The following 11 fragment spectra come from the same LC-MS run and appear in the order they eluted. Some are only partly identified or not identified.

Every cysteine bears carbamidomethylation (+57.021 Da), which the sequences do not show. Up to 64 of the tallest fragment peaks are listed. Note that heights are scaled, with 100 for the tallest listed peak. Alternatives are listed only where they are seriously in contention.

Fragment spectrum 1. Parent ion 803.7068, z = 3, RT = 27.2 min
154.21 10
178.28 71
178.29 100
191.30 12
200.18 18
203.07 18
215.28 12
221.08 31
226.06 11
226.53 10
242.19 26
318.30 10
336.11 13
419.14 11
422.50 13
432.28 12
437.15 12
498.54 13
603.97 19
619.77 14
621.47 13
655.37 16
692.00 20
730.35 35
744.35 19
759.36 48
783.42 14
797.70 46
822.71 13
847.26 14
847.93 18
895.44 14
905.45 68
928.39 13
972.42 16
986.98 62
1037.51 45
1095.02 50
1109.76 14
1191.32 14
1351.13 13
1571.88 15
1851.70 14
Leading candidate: RFHTLSGGKPQVEGAEDYTDSD, probable, 90%
Calculated monoisotopic mass: 2408.0880 Da
Share of listed intensity explained: 39%
Interpreted peaks:
- y2-H2O, 203.07
- y2, 221.08
- y3, 336.11
- y4-H2O, 419.14
- y4, 437.15
- b5, 655.37
- b15^2+, 783.42
- prec-H2O^3+, 797.70
- b16^2+, 847.93
- b17^2+, 905.45
- b18^2+, 986.98
- b19^2+, 1037.51
- b20^2+, 1095.02

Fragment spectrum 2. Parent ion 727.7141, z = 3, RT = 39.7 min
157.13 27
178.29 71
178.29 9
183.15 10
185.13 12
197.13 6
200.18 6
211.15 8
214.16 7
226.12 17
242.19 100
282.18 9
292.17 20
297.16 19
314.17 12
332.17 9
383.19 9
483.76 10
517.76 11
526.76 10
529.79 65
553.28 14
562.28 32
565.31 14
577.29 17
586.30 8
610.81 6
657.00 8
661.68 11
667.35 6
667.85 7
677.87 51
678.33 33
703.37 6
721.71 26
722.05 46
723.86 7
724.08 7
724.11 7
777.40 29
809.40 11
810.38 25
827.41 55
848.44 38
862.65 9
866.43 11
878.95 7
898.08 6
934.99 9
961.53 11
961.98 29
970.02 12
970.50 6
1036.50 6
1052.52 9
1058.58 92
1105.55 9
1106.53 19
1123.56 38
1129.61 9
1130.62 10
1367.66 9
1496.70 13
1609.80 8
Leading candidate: QIYEHGVPQAPLAVTGE[+14.0157]TEK, unlikely, 20%; else QIYEHGVPQAPLAVTGETE[+14.0157]K, unlikely, 20%; else something unlisted, possible, 60%
Too few site-determining ions to place the modification firmly.
Interpreted peaks, assuming the first:
- int LA-CO, 157.13
- int PL-CO, 183.15
- int LA, 185.13
- int VP, 197.13
- int PL, 211.15
- a2, 214.16
- int PQ, 226.12
- int APL, 282.18
- int PQA, 297.16
- b9-H2O^2+, 517.76
- b9^2+, 526.76
- y10^2+, 529.79
- b10-H2O^2+, 553.28
- b10^2+, 562.28
- y11^2+, 565.31
- y5, 577.29
- b11^2+, 610.81
- b12^2+, 667.35
- b12^2+ M+1, 667.85
- y13^2+, 677.87
- y6, 678.33
- prec-H2O^3+, 721.71
- prec-NH3^3+, 722.05
- y7, 777.40
- b7-H2O, 809.40
- b7-NH3, 810.38
- b7, 827.41
- y8, 848.44
- y9, 961.53
- y18-NH3^2+, 961.98
- y18^2+, 970.50
- b9, 1052.52
- y10, 1058.58
- b10-H2O, 1105.55
- b10-NH3, 1106.53
- b10, 1123.56
- y11, 1129.61
- y11 M+1, 1130.62

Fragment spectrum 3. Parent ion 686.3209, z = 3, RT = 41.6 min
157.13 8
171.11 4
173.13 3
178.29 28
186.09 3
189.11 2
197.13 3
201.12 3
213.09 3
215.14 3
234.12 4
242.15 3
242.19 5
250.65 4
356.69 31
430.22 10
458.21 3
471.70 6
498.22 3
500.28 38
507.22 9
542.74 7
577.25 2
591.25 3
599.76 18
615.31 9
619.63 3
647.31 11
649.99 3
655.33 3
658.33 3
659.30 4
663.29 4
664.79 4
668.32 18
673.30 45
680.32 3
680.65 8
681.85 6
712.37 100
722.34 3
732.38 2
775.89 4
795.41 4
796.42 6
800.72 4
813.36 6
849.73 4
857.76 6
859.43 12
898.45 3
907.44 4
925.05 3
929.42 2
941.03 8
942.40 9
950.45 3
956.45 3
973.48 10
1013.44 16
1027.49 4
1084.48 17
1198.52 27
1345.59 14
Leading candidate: unassigned

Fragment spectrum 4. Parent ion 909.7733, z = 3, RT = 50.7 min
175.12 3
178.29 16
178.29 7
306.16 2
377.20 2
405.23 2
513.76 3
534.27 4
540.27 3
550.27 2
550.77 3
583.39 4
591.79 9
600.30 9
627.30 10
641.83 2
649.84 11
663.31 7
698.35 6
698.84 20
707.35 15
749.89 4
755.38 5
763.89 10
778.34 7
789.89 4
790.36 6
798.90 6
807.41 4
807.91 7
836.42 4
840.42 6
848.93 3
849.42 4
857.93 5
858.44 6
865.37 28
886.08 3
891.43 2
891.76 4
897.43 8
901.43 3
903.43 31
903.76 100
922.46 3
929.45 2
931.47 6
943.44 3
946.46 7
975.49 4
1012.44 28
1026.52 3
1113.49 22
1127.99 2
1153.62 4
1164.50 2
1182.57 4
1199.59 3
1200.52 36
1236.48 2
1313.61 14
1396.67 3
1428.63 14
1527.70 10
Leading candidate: AYDLGADVRQ[-17.0265]KVDLSTFSDEEVMR, possible, 60%; else something unlisted, possible, 40%
Interpreted peaks:
- y1, 175.12
- y2, 306.16
- y3, 405.23
- y4, 534.27
- b12-NH3^2+, 641.83
- y5, 663.31
- y6, 778.34
- b15^2+, 807.91
- b16-H2O^2+, 849.42
- b16^2+, 858.44
- y7, 865.37
- prec-H2O^3+, 903.76
- b18^2+, 975.49
- y8, 1012.44
- y9, 1113.49
- y10, 1200.52
- y11, 1313.61
- y12, 1428.63
- y13, 1527.70

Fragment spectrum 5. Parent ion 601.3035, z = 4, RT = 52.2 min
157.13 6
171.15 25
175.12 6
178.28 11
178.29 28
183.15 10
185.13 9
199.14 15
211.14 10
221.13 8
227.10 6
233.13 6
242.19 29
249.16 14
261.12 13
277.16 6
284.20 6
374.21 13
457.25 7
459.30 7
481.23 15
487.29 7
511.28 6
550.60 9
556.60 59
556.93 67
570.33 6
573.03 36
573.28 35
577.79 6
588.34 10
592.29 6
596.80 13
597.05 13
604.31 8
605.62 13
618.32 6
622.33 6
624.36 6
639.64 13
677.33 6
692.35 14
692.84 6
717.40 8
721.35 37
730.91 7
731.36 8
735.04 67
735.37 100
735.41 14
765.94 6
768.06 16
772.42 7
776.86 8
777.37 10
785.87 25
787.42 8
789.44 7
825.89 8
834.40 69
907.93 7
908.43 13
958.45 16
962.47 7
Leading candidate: LPYITFPEGSE[+14.0157]EHTYLHAQR, likely, 80%; else LPYITFPEGSEE[+14.0157]HTYLHAQR, unlikely, 5%; else something unlisted, unlikely, 15%
Too few site-determining ions to place the modification firmly.
Interpreted peaks, assuming the first:
- y1, 175.12
- a2, 183.15
- b2, 211.14
- b3, 374.21
- a4, 459.30
- y12^3+, 481.23
- b4, 487.29
- y4, 511.28
- y14^3+, 556.60
- y14^3+ M+1, 556.93
- b5-H2O, 570.33
- y19^4+, 573.03
- y19^4+ M+1, 573.28
- y9^2+, 577.79
- b5, 588.34
- prec-H2O^4+, 596.80
- prec-NH3^4+, 597.05
- y15^3+, 605.62
- int PYITF, 622.33
- y5, 624.36
- y11^2+, 692.84
- b6-H2O, 717.40
- y12^2+, 721.35
- y18^3+, 731.36
- b6, 735.41
- y13-H2O^2+, 776.86
- y13-H2O^2+ M+1, 777.37
- y13^2+, 785.87
- y6, 787.42
- y14-NH3^2+, 825.89
- y14^2+, 834.40
- y15^2+, 907.93
- y15^2+ M+1, 908.43
- y16^2+, 958.45

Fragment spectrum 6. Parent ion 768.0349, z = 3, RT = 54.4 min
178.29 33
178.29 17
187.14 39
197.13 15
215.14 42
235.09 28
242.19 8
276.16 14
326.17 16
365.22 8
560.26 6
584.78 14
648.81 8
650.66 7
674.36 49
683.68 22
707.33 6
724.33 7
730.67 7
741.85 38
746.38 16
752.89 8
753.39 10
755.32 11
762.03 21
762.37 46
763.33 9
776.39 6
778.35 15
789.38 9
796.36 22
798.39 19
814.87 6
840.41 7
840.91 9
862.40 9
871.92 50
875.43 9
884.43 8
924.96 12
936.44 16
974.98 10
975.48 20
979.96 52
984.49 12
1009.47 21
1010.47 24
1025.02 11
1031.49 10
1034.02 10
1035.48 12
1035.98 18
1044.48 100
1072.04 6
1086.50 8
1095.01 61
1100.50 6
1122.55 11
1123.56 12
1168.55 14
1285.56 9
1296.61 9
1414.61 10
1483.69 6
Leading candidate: no reliable match

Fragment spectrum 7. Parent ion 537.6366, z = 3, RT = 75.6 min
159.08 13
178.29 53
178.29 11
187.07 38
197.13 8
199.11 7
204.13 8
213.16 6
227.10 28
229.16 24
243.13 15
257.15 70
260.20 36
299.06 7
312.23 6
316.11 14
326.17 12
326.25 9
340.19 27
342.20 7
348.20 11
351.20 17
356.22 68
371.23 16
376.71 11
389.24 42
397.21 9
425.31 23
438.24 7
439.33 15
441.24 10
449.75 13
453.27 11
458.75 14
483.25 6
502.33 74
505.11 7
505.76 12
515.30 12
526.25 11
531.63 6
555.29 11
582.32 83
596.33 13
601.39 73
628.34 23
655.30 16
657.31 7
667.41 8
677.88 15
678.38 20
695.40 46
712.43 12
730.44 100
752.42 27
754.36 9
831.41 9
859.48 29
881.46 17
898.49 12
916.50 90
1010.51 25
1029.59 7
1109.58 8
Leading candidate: IE[+14.0157]VPEIGEEVIEIK, probable, 90%
Calculated monoisotopic mass: 1609.8815 Da
Share of listed intensity explained: 82%
Interpreted peaks:
- int GE-CO, 159.08
- int GE, 187.07
- int VP, 197.13
- int PE-CO, 199.11
- int VI, 213.16
- int PE, 227.10
- a2, 229.16
- int E[+14.0157]V, 243.13
- b2, 257.15
- y2, 260.20
- int GEE, 316.11
- int VPE, 326.17
- int E[+14.0157]VP, 340.19
- int EVI, 342.20
- b3, 356.22
- y3-H2O, 371.23
- y3, 389.24
- int PEIG, 397.21
- y8-H2O^2+, 449.75
- b4, 453.27
- y8^2+, 458.75
- y4, 502.33
- y9^2+, 515.30
- int PEIGE, 526.25
- prec-H2O^3+, 531.63
- b5, 582.32
- y5, 601.39
- y11^2+, 628.34
- int PEIGEE, 655.30
- a6, 667.41
- y12^2+, 677.88
- y12^2+ M+1, 678.38
- b6, 695.40
- y6-H2O, 712.43
- y6, 730.44
- b7, 752.42
- y7, 859.48
- b8, 881.46
- y8-H2O, 898.49
- y8, 916.50
- b9, 1010.51
- y9, 1029.59
- b10, 1109.58

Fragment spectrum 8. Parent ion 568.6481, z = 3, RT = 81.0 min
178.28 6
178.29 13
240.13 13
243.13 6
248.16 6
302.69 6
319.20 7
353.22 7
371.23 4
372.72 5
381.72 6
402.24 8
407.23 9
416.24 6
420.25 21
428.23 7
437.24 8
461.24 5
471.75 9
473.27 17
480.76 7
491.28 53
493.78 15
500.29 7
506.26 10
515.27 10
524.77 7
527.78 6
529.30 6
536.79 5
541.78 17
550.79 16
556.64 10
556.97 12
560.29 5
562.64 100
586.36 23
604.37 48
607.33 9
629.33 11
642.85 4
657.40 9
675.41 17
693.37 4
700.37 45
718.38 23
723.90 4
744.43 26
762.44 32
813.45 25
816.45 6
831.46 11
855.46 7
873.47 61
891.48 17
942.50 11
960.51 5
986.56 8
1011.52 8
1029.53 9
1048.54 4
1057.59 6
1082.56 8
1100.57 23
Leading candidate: EKIFEALES[-18.0106]ALATATK, possible, 50%; else EKIFEALE[-18.0106]SALATATK, possible, 40%
Too few site-determining ions to place the modification firmly.
Interpreted peaks, assuming the first:
- b2-H2O, 240.13
- int LE, 243.13
- y2, 248.16
- y6^2+, 302.69
- y3, 319.20
- b3-H2O, 353.22
- b3, 371.23
- y8^2+, 372.72
- y4-H2O, 402.24
- b7-H2O^2+, 407.23
- b7^2+, 416.24
- y4, 420.25
- y9-H2O^2+, 428.23
- y9^2+, 437.24
- int IFEA, 461.24
- b8-H2O^2+, 471.75
- y5-H2O, 473.27
- b8^2+, 480.76
- y5, 491.28
- y10^2+, 493.78
- b4-H2O, 500.29
- b9-H2O^2+, 506.26
- b9^2+, 515.27
- y11^2+, 529.30
- b10-H2O^2+, 541.78
- b10^2+, 550.79
- prec-H2O^3+, 562.64
- y6-H2O, 586.36
- y6, 604.37
- b11^2+, 607.33
- b5-H2O, 629.33
- b12^2+, 642.85
- y7-H2O, 657.40
- y7, 675.41
- b13^2+, 693.37
- b6-H2O, 700.37
- b6, 718.38
- y14^2+, 723.90
- y8, 744.43
- b7-H2O, 813.45
- b7, 831.46
- y9-H2O, 855.46
- y9, 873.47
- b8-H2O, 942.50
- b8, 960.51
- y10, 986.56
- b9-H2O, 1011.52
- b9, 1029.53
- y11, 1057.59
- b10-H2O, 1082.56
- b10, 1100.57

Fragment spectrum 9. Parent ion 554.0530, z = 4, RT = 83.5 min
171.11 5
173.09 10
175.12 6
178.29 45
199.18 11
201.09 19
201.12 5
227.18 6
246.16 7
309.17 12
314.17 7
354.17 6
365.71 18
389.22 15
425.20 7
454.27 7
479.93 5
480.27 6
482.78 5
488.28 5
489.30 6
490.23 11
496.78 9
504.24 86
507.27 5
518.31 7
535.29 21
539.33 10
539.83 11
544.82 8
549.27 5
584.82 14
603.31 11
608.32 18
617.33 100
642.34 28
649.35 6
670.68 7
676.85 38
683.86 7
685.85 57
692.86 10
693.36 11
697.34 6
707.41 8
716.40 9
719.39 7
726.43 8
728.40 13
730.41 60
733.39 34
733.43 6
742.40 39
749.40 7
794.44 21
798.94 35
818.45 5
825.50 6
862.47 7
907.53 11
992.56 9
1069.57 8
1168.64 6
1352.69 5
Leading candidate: KLHYALVDEVDSILIDE[+14.0157]AR, probable, 90%
Calculated monoisotopic mass: 2212.1739 Da
Share of listed intensity explained: 62%
Interpreted peaks:
- y1, 175.12
- int IL-CO, 199.18
- int SI, 201.12
- int IL, 227.18
- y2, 246.16
- y5^2+, 309.17
- y6^2+, 365.71
- y3, 389.22
- y4, 504.24
- b9^2+, 535.29
- b10^2+, 584.82
- y5, 617.33
- b11^2+, 642.34
- b12-H2O^2+, 676.85
- b12^2+, 685.85
- b6, 726.43
- y6, 730.41
- b13-H2O^2+, 733.39
- b13^2+, 742.40
- b14^2+, 798.94
- b7, 825.50
- b9, 1069.57
- b10, 1168.64
- b12-H2O, 1352.69

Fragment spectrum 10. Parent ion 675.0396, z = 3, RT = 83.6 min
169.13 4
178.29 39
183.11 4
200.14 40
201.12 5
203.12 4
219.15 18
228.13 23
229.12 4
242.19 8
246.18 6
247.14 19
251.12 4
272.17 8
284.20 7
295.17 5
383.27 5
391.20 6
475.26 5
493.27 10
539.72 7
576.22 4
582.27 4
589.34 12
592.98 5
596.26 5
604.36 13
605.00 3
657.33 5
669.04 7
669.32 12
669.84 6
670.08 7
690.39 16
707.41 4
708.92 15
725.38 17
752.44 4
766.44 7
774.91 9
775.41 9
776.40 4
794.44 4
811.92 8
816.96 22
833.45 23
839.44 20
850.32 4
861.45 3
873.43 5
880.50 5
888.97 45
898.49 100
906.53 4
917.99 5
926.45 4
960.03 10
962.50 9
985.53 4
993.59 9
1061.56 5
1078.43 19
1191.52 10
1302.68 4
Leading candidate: NIYTDPLNVLQAE[+14.0157]LLHR, probable, 85%; else something unlisted, unlikely, 15%
Calculated monoisotopic mass: 2022.0898 Da
Share of listed intensity explained: 33%
Interpreted peaks:
- a2, 200.14
- b2, 228.13
- b3, 391.20
- prec-H2O^3+, 669.04
- y12^2+, 708.92
- y6, 752.44
- y13^2+, 766.44
- y14^2+, 816.96
- y7, 880.50
- y15^2+, 898.49
- y8, 993.59

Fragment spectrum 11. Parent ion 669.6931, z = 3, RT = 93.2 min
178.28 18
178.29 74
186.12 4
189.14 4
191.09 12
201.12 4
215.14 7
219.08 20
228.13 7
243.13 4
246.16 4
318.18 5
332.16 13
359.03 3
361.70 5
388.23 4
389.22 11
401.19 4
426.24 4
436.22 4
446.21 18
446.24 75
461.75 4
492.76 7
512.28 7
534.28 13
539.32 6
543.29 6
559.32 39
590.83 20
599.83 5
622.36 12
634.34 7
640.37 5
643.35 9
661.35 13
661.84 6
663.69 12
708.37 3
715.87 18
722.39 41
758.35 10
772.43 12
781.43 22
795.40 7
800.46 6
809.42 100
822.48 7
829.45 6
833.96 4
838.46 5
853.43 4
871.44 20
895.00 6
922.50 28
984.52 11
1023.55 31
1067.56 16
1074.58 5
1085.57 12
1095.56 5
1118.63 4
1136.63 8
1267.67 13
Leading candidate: SMLNPGSALLTLSYLGAE[+14.0157]R, possible, 60%; else SMLNPGSALLTLSYLGAER[+14.0157], unlikely, 30%
Too few site-determining ions to place the modification firmly.
Interpreted peaks, assuming the first:
- a2, 191.09
- int LS, 201.12
- int LT, 215.14
- b2, 219.08
- int LN, 228.13
- y2, 318.18
- b3, 332.16
- y6^2+, 361.70
- y3, 389.22
- int PGSAL, 426.24
- b4, 446.21
- y4, 446.24
- y8^2+, 461.75
- y9^2+, 512.28
- int PGSALL, 539.32
- y5, 559.32
- prec-H2O^3+, 663.69
- y6, 722.39
- b8, 758.35
- y15-H2O^2+, 772.43
- y15^2+, 781.43
- y7, 809.42
- y16-H2O^2+, 829.45
- y16^2+, 838.46
- b9-H2O, 853.43
- b9, 871.44
- y17^2+, 895.00
- y8, 922.50
- b10, 984.52
- y9, 1023.55
- b11-H2O, 1067.56
- b11, 1085.57
- y10-H2O, 1118.63
- y10, 1136.63
- b13-H2O, 1267.67

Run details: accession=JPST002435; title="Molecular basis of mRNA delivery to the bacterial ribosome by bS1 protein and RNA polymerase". The sample was obtained from Escherichia coli. Sample conditions: fraction: peptide SEC fraction 8. The sample was digested using trypsin. Fragment spectra were generated by HCD and measured on Orbitrap Fusion Lumos.